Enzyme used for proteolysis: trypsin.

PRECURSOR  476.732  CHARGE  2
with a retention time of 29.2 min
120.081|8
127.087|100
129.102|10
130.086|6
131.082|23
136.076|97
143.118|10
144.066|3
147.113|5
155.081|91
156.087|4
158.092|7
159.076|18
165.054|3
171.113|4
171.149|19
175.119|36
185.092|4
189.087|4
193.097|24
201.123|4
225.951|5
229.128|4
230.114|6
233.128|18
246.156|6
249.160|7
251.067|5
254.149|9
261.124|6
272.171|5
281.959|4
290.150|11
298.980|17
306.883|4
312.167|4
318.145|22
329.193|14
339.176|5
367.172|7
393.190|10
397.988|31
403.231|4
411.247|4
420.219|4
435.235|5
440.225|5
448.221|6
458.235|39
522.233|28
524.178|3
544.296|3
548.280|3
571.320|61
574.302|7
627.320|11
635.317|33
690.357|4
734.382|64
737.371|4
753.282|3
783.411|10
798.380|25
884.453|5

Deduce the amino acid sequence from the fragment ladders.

Precursor record: m/z 476.732 | charge 2+ | neutral mass 951.449 Da.

For the y series, read from the C-terminus and start from water plus a proton (19.018):
y1 175.119: +156.101 = R
y2 246.156: +71.037 = A
y3 393.190: +147.034 = M(+15.99)
y4 522.233: +129.043 = E
y5 635.317: +113.084 = L/I
y6 798.380: +163.063 = Y
Spacing between the final y ion and MH+: 154.08 = maybe G + P; order not shown

b ladder as read from the N-terminus, with a proton (1.007) as the base:
b2 155.081: +154.074 = maybe G + P; order not shown
b3 318.145: +163.064 = Y

What the steps support is [154.074]YLEM[+15.9949]AR; they leave the rest open. I and L are not distinguished.

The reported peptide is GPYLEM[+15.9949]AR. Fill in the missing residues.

154.074 Da is GP, whose residues add up to 154.074.
The whole peptide comes to 951.448 Da, against 951.449 measured.

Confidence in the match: 0.99
Peaks accounted for: 175.119 (y1+) | 246.156 (y2+) | 393.190 (y3+) | 522.233 (y4+) | 635.317 (y5+) | 798.380 (y6+) | 448.221 (y7++) | 155.081 (b2+) | 318.145 (b3+) | 158.092 (y1-NH3+) | 229.128 (y2-NH3+) | 329.193 (y3-CH4SO+) | 458.235 (y4-CH4SO+) | 571.320 (y5-CH4SO+) | 734.382 (y6-CH4SO+) | 127.087 (a2+) | 290.150 (a3+) | 233.128 (internal PY-CO) | 261.124 (internal PY) | 136.076 (imm Y) | 156.087 (b2+ isotope)
Probable co-eluting peptide: SAAVDTTGVSEHVR/3 at m/z 476.91, with 159.076 (b2+) | 230.114 (b3+) | 411.247 (y3+) | 627.320 (y5+) | 783.411 (y7+) | 884.453 (y8+)